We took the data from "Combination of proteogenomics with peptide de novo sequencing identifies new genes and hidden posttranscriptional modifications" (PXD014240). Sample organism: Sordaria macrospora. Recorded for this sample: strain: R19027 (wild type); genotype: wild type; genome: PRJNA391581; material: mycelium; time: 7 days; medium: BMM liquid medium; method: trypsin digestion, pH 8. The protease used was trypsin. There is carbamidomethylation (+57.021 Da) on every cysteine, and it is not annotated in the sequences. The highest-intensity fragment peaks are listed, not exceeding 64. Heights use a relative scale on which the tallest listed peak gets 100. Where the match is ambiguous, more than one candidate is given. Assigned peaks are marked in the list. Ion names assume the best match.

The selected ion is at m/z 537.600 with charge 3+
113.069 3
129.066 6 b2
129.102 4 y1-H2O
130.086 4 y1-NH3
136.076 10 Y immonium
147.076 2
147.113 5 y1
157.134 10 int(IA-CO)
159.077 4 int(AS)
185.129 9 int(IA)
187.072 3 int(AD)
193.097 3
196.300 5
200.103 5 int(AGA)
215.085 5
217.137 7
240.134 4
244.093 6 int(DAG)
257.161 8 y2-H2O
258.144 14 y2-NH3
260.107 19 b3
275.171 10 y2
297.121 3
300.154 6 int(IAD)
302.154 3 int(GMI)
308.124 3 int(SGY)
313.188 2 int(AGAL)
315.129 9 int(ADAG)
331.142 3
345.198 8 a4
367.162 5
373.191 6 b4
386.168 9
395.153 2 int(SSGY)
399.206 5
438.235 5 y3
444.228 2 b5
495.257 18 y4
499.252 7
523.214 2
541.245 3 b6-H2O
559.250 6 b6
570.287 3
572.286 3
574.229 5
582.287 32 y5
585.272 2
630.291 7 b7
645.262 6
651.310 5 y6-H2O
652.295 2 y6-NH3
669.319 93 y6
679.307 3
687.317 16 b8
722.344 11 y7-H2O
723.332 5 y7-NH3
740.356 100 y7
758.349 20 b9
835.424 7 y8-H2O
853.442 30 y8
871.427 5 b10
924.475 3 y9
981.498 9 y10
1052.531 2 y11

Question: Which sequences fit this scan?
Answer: AGMIADAGALASSGYQK - near certain, 99%